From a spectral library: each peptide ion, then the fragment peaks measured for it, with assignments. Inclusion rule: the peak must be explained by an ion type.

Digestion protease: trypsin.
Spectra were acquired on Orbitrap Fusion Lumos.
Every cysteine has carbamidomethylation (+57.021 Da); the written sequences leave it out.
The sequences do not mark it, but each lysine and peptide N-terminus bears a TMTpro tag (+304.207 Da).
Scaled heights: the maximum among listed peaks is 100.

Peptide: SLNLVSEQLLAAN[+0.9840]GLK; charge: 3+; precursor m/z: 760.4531
258.107,5.16 internal AAN[+0.9840]
305.214,27.48 cleaved tag
345.140,19.04 internal SEQ
451.320,100.00 y1
505.333,4.09 b2
564.403,10.60 y2
619.374,28.32 b3
621.426,31.10 y3
732.457,47.75 b4
807.491,22.90 y5
831.526,63.01 b5
878.530,18.33 y6
1047.602,11.98 b7
Reliability: 98%

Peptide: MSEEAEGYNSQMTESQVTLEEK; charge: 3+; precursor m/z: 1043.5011
136.075,23.45 Y immonium
436.254,20.65 b1
451.318,70.19 y1
580.360,67.41 y2
652.334,18.37 b3
709.405,74.22 y3
781.372,39.02 b4
822.488,46.38 y4
852.408,58.69 b5
923.534,100.00 y5
981.454,81.42 b6
1022.607,33.92 y6
1038.472,82.94 b7
1150.667,11.38 y7
1173.543,17.32 a8
1201.538,44.55 b8
1315.581,27.62 b9
1402.610,13.83 b10
Reliability: 85%

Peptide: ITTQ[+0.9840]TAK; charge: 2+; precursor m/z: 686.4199
305.214,61.88 cleaved tag
390.303,33.19 a1
418.298,87.40 b1
451.319,100.00 y1
519.349,19.42 b2
522.357,20.67 y2
620.393,22.51 b3
623.404,44.50 y3
677.411,35.95 parent-H2O²⁺
749.436,36.97 b4
850.486,24.66 b5
853.493,38.42 y5
921.513,26.81 b6
954.541,83.38 y6
Reliability: 99%